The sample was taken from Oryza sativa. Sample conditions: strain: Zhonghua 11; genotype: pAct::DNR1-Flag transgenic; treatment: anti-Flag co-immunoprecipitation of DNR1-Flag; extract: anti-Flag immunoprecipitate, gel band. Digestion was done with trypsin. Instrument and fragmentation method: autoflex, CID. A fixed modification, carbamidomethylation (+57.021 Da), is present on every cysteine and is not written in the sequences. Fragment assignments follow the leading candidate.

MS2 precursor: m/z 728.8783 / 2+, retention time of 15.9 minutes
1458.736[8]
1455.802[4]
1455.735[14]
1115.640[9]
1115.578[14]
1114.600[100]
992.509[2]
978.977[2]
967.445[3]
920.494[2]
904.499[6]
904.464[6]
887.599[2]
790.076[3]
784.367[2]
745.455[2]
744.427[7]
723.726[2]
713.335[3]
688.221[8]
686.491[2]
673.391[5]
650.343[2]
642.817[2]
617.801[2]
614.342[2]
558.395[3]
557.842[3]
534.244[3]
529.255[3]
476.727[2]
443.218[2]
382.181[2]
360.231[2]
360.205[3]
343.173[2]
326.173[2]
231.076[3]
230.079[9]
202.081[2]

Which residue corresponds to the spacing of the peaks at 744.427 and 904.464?
The gap amounts to 160.037; the matching residue is cysteine (C) with carbamidomethylation at residue mass 160.031.

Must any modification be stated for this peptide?
Nope.

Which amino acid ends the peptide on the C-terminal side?
It is arginine (R).

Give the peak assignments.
{"1114.600": "y(10)", "230.079": "b(2)", "744.427": "y(7)", "904.464": "y(8)", "673.391": "y(6)", "360.205": "y(3)", "967.445": "b(9)-NH3", "713.335": "b(6)", "202.081": "a(2)", "343.173": "y(3)-NH3", "614.342": "y(11)++", "784.367": "b(7)"}

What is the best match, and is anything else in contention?
* DNIPICASIIGQR: 99%

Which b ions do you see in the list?
b2, b6 and b7.

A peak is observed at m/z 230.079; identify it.
The ion observed at m/z 230.079 is b(2). It represents the first 2 residues (DN), charge 1+.

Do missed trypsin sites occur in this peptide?
Missed cleavages: none.

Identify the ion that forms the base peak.
At m/z 1114.600 the ion is y(10), which denotes the last 10 residues (PICASIIGQR), charge 1+.